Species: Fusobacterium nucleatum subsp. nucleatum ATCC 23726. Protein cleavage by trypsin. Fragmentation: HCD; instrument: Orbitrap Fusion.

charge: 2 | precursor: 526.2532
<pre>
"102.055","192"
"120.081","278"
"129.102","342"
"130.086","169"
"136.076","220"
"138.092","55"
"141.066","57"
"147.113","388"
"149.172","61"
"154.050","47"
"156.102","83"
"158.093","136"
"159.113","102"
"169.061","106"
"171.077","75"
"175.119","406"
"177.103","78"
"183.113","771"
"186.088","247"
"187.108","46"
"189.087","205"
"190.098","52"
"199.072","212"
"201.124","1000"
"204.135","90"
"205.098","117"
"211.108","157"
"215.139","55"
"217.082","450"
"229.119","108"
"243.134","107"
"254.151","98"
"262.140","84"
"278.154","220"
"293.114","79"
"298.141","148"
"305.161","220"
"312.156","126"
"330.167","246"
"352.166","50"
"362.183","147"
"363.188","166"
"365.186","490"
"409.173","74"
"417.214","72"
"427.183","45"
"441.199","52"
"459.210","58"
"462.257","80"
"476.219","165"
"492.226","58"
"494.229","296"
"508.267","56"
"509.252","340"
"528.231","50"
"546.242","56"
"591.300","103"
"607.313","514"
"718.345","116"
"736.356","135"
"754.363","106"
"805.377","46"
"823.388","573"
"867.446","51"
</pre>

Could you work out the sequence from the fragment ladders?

From precursor m/z 526.2532 and charge 2+, the neutral mass comes to 1050.492 Da.

With water plus a proton (19.018) as the starting point, the y ladder from the C-terminus reads:
y1 147.113: +128.095 = K
y2 278.154: +131.041 = M
y3 365.186: +87.032 = S
y4 494.229: +129.043 = E
y5 607.313: +113.084 = L/I
y6 736.356: +129.043 = E
y7 823.388: +87.032 = S
Last y ion to MH+: 228.11 = a gap that may be D + L/I, or E + V, or M + P (this step gives no order)

Combined: [228.11 Da]SELESMK. These steps give only the mass of each gap. Each L may be isoleucine.

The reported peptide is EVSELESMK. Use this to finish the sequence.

228.11 Da is EV, whose residues add up to 228.111.
Calculated mass 1050.490 Da; observed 1050.492 Da.

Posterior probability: 99%
Peak labels:
y1	147.113
y2	278.154
y3	365.186
y4	494.229
y5	607.313
y6	736.356
y7	823.388
b2	229.119
y1-H2O	129.102
y1-NH3	130.086
y4-H2O	476.219
y6-H2O	718.345
y7-H2O	805.377
b2-H2O	211.108
b3-H2O	298.141
b4-H2O	427.183
a1	102.055
a2	201.124
internal-VS-CO	159.113
internal-VS	187.108
internal-SE-CO	189.087
internal-SE-H2O	199.072
internal-EL-CO	215.139
internal-SE	217.082
internal-EL	243.134
internal-SEL-H2O	312.156
internal-SEL	330.167
internal-SELE	459.210